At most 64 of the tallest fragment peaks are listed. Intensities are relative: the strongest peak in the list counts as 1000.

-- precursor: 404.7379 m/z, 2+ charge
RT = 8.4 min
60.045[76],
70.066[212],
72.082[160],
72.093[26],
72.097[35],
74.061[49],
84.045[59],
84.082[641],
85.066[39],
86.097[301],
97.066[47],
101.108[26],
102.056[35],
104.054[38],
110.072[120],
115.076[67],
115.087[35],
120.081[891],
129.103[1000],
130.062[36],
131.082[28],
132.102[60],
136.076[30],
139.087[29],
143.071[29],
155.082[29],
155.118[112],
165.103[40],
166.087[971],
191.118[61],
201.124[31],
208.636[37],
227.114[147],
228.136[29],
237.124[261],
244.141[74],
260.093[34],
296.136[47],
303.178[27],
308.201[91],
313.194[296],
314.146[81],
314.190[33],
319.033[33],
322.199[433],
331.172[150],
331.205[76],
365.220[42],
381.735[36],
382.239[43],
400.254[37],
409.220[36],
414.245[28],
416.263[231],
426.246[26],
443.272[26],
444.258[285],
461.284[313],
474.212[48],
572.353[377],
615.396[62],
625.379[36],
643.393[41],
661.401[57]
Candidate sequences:
1. SRSIKAF | 0.99
Theoretical neutral mass: 807.4603 Da | Precursor error: +1.2 ppm | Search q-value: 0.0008 | Precursor neutral mass: 807.461 Da | Peptide ends: one end was not made by the enzyme | Residues the ladder does not order: S1-R2
Peaks accounted for:
y_1 +F 166.087
y_2 +A 237.124
y_3 +K 365.220
b_2 +SR 244.141
b_3 +S 331.172
b_4 +I 444.258
b_5 +K 572.353
b_6 +A 643.393
b_6++ 322.199
b_2-NH3 227.114
b_3-NH3 314.146
b_4-H2O 426.246
b_6-H2O 625.379
b_6-H2O++ 313.194
a_1 60.045
a_3 303.178
a_4 416.263
a_6 615.396
int SI 201.124
int SIKA 400.254
immonium K-NH3 84.082
immonium L/I 86.097
immonium K 101.108
immonium F 120.081

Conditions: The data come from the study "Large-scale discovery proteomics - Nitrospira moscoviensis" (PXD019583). The analysed material came from Nitrospira moscoviensis. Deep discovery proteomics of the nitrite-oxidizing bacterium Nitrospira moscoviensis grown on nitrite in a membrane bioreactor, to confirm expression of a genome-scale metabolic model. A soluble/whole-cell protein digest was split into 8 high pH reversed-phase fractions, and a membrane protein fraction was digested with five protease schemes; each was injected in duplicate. Recorded for this sample: strain: M-1; genome: NZ_CP011801.1; material: cells; medium: NOB mineral salts medium with nitrite; setting: membrane bioreactor, steady state; extract: membrane protein fraction (DDM solubilised). The peptides come from proteins digested with chymotrypsin. Which instrument? Q Exactive.